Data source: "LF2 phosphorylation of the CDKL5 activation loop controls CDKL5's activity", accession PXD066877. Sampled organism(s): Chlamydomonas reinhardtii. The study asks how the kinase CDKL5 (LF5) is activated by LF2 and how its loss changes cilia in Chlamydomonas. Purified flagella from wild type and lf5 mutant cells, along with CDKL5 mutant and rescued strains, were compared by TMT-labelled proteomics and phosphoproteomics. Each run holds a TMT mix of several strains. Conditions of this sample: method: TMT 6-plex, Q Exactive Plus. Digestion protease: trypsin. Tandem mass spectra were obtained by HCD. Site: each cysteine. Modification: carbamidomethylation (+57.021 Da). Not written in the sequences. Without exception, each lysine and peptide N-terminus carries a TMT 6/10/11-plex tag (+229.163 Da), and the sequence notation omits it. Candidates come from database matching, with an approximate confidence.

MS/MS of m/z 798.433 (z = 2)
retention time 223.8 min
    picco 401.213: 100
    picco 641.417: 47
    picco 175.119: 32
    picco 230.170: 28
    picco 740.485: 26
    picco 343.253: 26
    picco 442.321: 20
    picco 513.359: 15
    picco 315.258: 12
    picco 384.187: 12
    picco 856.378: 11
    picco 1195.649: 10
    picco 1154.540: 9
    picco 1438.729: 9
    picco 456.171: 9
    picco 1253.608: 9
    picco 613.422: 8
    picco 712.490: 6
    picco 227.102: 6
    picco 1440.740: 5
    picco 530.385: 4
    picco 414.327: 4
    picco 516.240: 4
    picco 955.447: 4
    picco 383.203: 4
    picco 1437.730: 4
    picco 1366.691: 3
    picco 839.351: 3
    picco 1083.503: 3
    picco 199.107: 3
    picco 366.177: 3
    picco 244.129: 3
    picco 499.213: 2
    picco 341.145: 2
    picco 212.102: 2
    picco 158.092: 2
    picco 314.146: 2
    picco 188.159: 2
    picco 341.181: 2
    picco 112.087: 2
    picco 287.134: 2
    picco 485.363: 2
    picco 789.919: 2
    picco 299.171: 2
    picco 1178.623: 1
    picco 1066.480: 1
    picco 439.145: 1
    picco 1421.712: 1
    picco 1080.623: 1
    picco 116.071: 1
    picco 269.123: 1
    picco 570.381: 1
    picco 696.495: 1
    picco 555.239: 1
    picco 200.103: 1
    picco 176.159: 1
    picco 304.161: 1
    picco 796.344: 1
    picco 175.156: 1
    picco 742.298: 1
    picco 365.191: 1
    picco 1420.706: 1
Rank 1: LVAQVPNEDPER - confident, 99%
Modifications: only the fixed ones
Molecular formula: C66[13C]4H115N18[15N]O23
Intensity explained: 90%
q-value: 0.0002
Observed mass: 1594.851 Da
Peak annotations:
ion	m/z
R-NH3 immonium	112.087
y1-NH3	158.092
y1	175.119
internal-PE-CO	199.107
internal-AQ	200.103
internal-PN	212.102
internal-PE	227.102
tag ion	230.170
y2-NH3	287.134
internal-VAQ	299.171
y2	304.161
a1	315.258
internal-PNE	341.145
b1	343.253
y3-H2O	383.203
y3-NH3	384.187
y3	401.213
a2	414.327
b2	442.321
internal-PNED	456.171
a3	485.363
y4-NH3	499.213
b3	513.359
y4	516.240
a4	613.422
b4	641.417
a5	712.490
b5	740.485
y6-NH3	742.298
precursor-NH3++	789.919
y7-NH3	839.351
y7	856.378
y8	955.447
y9-NH3	1066.480
b8	1080.623
y9	1083.503
y10	1154.540
b9-NH3	1178.623
b9	1195.649
y11	1253.608